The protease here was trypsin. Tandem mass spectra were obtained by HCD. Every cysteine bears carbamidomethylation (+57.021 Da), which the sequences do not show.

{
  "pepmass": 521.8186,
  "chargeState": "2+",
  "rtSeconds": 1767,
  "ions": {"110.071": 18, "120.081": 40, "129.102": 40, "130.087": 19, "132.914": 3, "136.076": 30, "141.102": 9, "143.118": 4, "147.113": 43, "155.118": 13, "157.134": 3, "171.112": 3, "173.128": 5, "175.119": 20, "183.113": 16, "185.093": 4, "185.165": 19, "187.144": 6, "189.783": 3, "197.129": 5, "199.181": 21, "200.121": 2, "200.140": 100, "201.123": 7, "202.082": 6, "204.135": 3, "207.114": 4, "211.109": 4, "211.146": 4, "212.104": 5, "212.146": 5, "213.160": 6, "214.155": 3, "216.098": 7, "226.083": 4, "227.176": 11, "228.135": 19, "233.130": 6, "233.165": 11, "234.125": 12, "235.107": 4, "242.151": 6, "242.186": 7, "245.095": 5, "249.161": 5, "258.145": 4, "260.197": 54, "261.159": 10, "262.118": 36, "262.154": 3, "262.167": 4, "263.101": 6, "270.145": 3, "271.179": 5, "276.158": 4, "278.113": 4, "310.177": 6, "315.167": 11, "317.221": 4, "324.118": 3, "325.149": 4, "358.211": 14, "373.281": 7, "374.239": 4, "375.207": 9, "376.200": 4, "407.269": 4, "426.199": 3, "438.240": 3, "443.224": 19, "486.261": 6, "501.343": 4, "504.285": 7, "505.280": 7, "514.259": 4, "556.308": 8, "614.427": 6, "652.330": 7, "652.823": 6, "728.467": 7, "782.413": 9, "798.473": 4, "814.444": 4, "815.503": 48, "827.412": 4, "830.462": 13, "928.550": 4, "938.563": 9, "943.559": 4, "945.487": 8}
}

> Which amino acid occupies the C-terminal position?
It is lysine (K).

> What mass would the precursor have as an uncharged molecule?
Subtract 1.00728 from the m/z and multiply the result by 2: 1041.623 Da.

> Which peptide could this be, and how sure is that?
NISNLQILK
Estimated probability: 99%

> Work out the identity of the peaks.
y(1)-H2O 129.102
y(1)-NH3 130.087
y(1) 147.113
a(2) 200.140
b(2)-NH3 211.109
b(2) 228.135
y(2)-H2O 242.186
y(2) 260.197
b(3) 315.167
y(3) 373.281
int. SNLQ 443.224
y(4) 501.343
y(5) 614.427
y(6) 728.467
y(7)-NH3 798.473
y(7) 815.503

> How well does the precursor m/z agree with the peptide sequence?
The error is +4.2 ppm relative to the theoretical m/z of 521.8164.

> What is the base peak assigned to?
Peak m/z 200.140 -> a(2): the first 2 residues (NI), charge 1+, minus CO.

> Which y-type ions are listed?
y1, y2, y3, y4, y5, y6 and y7.

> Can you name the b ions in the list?
b2 and b3.